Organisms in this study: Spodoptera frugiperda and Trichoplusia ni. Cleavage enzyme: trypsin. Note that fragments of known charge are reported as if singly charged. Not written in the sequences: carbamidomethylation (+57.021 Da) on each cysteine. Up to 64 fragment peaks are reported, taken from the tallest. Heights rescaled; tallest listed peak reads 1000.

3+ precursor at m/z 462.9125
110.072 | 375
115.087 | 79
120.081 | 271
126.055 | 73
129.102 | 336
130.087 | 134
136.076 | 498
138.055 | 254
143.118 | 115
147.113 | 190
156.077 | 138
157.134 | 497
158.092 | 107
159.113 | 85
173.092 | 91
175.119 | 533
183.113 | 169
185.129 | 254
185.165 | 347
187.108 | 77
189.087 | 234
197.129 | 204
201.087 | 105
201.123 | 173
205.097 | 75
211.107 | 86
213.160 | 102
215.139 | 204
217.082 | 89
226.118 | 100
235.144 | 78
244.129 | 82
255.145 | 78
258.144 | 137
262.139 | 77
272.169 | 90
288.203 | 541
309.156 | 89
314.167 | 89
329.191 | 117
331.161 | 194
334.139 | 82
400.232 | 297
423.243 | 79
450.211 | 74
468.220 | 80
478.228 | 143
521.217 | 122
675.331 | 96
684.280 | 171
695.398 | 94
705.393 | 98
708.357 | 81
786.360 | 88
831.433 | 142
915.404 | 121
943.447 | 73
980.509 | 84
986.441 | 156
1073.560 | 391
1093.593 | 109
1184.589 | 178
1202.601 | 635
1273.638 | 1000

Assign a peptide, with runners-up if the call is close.
  LAELEREEELR (99%)

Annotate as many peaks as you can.
| m/z | ion |
|---|---|
| 175.12 | y1 |
| 288.20 | y2 |
| 675.33 | y5 |
| 831.43 | y6 |
| 1073.56 | y8 |
| 1202.60 | y9 |
| 1273.64 | y10 |
| 185.13 | b2 |
| 314.17 | b3 |
| 158.09 | y1-NH3 |
| 943.45 | y7-NH3 |
| 1184.59 | y9-H2O |
| 157.13 | a2 |

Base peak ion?
m/z 1273.638 = y10; the last 10 residues (AELEREEELR), charge 1+.

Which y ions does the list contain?
y1, y2, y5, y6, y8, y9 and y10.

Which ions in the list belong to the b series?
b2 and b3.